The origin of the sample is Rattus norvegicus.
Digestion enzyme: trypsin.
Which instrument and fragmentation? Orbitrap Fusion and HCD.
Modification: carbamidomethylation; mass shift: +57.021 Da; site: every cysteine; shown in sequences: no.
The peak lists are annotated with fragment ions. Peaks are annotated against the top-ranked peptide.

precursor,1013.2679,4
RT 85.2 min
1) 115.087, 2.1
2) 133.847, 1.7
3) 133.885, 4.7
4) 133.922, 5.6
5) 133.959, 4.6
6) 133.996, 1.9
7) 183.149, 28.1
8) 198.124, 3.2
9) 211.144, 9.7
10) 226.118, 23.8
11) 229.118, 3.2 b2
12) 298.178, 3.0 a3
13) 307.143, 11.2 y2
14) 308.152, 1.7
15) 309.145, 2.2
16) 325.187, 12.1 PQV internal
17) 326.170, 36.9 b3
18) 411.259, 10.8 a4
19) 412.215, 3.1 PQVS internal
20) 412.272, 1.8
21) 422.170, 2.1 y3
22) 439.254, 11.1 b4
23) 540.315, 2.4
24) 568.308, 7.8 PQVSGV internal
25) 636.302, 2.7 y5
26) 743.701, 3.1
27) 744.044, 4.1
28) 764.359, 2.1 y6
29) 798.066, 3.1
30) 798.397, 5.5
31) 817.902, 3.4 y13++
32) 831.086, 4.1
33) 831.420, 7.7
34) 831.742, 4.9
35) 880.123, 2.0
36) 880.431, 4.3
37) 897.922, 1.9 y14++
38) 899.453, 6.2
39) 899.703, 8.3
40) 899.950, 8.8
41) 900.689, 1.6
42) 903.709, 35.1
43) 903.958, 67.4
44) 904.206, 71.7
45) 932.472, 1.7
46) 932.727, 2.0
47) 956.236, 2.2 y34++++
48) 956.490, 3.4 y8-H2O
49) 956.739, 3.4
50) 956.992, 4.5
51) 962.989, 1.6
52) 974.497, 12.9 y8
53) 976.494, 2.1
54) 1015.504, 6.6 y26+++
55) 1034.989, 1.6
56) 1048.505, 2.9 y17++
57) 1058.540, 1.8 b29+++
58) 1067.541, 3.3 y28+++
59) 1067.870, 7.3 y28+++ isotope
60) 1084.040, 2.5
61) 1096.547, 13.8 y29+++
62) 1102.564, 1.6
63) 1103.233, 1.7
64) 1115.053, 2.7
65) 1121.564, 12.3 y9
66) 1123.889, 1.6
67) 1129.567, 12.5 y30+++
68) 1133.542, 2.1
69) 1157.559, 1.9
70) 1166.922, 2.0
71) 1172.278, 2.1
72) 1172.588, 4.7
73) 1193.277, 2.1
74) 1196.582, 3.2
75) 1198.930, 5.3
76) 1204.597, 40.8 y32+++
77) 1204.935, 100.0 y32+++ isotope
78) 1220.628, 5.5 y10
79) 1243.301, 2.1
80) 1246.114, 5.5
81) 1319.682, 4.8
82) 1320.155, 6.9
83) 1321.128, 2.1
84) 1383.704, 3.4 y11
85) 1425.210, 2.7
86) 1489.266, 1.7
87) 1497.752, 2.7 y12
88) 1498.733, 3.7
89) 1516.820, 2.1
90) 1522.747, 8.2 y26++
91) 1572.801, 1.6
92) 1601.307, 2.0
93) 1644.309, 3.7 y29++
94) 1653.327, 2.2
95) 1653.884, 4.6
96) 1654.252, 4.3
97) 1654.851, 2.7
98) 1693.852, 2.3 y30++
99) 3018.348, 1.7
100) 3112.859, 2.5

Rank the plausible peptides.
LDPIPQVSGVPAVIRPEADSTLCHNYVFPIQTLDCK 99%